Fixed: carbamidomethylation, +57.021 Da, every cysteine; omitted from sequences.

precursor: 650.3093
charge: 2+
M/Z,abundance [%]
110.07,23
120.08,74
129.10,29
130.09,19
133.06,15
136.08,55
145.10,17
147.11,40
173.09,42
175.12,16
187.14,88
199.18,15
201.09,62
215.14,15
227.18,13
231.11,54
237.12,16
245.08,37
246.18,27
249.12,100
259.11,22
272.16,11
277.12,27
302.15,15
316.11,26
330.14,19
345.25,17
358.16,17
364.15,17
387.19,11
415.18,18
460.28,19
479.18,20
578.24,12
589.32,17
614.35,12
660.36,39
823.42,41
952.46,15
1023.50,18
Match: EFAEYAEDVVK
Match confidence: near certain
Modifications: none; Elemental formula: C59H86N12O21; Calculated mass: 1298.6030 Da; Explained intensity: 70%; Bonds covered: 9 of 10; Protein: Importin-5 (LOC118262844, A0A2H1V8C6); Protein positions: 705-715
Interpreted peaks:
  120.08 Imm-F
  129.10 y(1)-H2O
  130.09 y(1)-NH3
  136.08 Imm-Y
  147.11 y(1)
  173.09 internal-AE-CO
  201.09 internal-AE
  245.08 internal-ED
  246.18 y(2)
  249.12 a(2)
  259.11 b(2)-H2O
  277.12 b(2)
  316.11 internal-AED
  330.14 b(3)-H2O
  345.25 y(3)
  364.15 internal-AEY
  415.18 internal-AEDV
  460.28 y(4)
  479.18 internal-YAED
  589.32 y(5)
  660.36 y(6)
  823.42 y(7)
  952.46 y(8)
  1023.50 y(9)

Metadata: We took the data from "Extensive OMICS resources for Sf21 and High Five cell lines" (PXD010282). Organisms in this study: Spodoptera frugiperda and Trichoplusia ni. Sample details: strain: Sf21; material: cells; extract: tryptic peptides, high pH reversed-phase prefractionated; method: MaxQuant Andromeda peak list, HCD FTMS. The proteins had been digested by trypsin. Multiply charged fragments may be listed at their singly charged m/z, since the data were charge-deconvoluted.